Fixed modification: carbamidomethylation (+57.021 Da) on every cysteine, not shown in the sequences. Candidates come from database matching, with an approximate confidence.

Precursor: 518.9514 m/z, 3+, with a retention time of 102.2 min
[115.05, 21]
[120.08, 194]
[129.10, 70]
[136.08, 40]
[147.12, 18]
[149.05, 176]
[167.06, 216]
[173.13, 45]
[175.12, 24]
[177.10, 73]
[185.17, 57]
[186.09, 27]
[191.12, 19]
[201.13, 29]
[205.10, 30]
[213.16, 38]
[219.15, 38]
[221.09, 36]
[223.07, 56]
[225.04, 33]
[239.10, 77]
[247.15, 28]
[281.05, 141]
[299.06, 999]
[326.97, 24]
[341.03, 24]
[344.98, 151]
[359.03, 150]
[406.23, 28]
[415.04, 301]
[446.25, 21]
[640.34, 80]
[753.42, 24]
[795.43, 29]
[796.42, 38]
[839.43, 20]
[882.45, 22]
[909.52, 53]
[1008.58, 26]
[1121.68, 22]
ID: GFAGLVQEISFGTTK, 90%
Modified residues: none | Precursor mass error: +15.0 ppm | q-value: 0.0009 | Source protein: T-complex protein 1 subunit epsilon (CCT5, P48643) | Position in protein: 354-368 | Peptide ends: one end was not made by the enzyme | Stretches of unproven order: G1-F2, A3-L5, V6-Q7, S10-F11, G12-T14
Interpreted peaks:
[115.05, 21] "none"
[120.08, 194] "imm F"
[129.10, 70] "y1-H2O+"
[136.08, 40] "none"
[147.12, 18] "y1+"
[149.05, 176] "none"
[167.06, 216] "none"
[173.13, 45] "none"
[175.12, 24] "none"
[177.10, 73] "a2+"
[185.17, 57] "none"
[186.09, 27] "none"
[191.12, 19] "none"
[201.13, 29] "none"
[205.10, 30] "b2+"
[213.16, 38] "none"
[219.15, 38] "none"
[221.09, 36] "none"
[223.07, 56] "none"
[225.04, 33] "none"
[239.10, 77] "none"
[247.15, 28] "none"
[281.05, 141] "none"
[299.06, 999] "none"
[326.97, 24] "none"
[341.03, 24] "none"
[344.98, 151] "none"
[359.03, 150] "none"
[406.23, 28] "y4+"
[415.04, 301] "none"
[446.25, 21] "b5+"
[640.34, 80] "y6+"
[753.42, 24] "y7+"
[795.43, 29] "none"
[796.42, 38] "none"
[839.43, 20] "none"
[882.45, 22] "y8+"
[909.52, 53] "none"
[1008.58, 26] "none"
[1121.68, 22] "none"

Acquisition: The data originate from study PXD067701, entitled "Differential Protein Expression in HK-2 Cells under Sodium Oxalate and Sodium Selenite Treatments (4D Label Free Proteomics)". organism=Homo sapiens. Urea lysis, FASP trypsin digestion; nanoLC (EASY nLC 1200, 30 cm C18, 150 min gradient) on Q Exactive HF-X, data-dependent acquisition, HCD top 60. Sample conditions: strain: HK-2; material: cells. Protein cleavage by trypsin. Fragmentation | HCD.